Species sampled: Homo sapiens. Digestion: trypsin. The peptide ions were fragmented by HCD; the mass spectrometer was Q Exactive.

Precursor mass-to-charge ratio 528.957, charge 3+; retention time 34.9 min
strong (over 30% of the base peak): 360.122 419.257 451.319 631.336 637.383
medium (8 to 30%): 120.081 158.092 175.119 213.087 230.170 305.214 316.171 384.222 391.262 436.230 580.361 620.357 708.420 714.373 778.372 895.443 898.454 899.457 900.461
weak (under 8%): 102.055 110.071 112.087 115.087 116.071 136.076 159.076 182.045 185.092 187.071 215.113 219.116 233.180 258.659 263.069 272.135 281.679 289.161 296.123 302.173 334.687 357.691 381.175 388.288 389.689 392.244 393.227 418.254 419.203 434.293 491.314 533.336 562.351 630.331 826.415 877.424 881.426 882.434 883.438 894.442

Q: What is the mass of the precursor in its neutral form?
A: The neutral mass is 1583.849 Da, from (m/z − 1.00728) × 3.

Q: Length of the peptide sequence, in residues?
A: It has 9 residues.

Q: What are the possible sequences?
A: (+304.21)-NPDM(+15.99)VAGEK(+304.21)
Conf.: almost certain, 99%
Could also be: none

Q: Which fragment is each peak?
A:
E immonium: 102.055
internal GE-CO: 159.076
internal PD-CO: 185.092
internal GE: 187.071
internal PD: 213.087
internal DM(+15.99): 263.069
y2-H2O++: 281.679
cleaved tag: 305.214
internal PDM(+15.99): 360.122
a1+: 391.262
b1+: 419.257
y1-NH3+: 434.293
y1+: 451.319
y2-H2O+: 562.351
y2+: 580.361
y3-NH3+: 620.357
b3+: 631.336
y3+: 637.383
y4+: 708.420
b4-CH4SO+: 714.373
b4+: 778.372